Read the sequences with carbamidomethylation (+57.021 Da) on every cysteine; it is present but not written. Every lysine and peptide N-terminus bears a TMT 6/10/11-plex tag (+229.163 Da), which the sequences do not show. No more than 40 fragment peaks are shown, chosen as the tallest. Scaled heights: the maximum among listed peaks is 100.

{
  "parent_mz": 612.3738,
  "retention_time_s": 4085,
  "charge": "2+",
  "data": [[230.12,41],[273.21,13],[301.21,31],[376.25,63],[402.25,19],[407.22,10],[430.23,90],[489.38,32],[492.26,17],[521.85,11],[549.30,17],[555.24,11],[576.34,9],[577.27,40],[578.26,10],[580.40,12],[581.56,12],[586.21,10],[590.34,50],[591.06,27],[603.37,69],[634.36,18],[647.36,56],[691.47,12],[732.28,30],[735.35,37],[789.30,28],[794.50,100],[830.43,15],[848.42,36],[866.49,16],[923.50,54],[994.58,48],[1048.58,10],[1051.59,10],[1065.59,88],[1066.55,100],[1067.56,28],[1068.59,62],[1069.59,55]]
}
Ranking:
* FAEGTLK - 75%
* AFEGTLK - 15%
Observed mass: 1222.733 Da
Peaks accounted for (top candidate):
430.23,b_2-H2O
603.37,precursor-H2O²⁺
376.25,y_1
647.36,y_4
590.34,y_3
577.27,b_3
735.35,b_5
848.42,b_6
489.38,y_2
634.36,b_4
549.30,a_3
830.43,b_6-H2O or y_6-NH3
578.26,b_3+i

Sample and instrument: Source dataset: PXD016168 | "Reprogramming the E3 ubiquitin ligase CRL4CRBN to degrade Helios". The sample derives from Homo sapiens. Conditions of this sample: run type: fraction series; strain: Jurkat; material: cells; health: T-cell acute lymphoblastic leukemia cell line; time: 4 hours; tmt channels: vehicle (DMSO) x3, ALV1 1 µM, ALV2 1 µM; fraction: 5. The peptides result from digestion with trypsin. Recorded with CID fragmentation (instrument: Orbitrap Fusion Lumos). Low-resolution MS/MS; allow 0.5 m/z on fragment masses.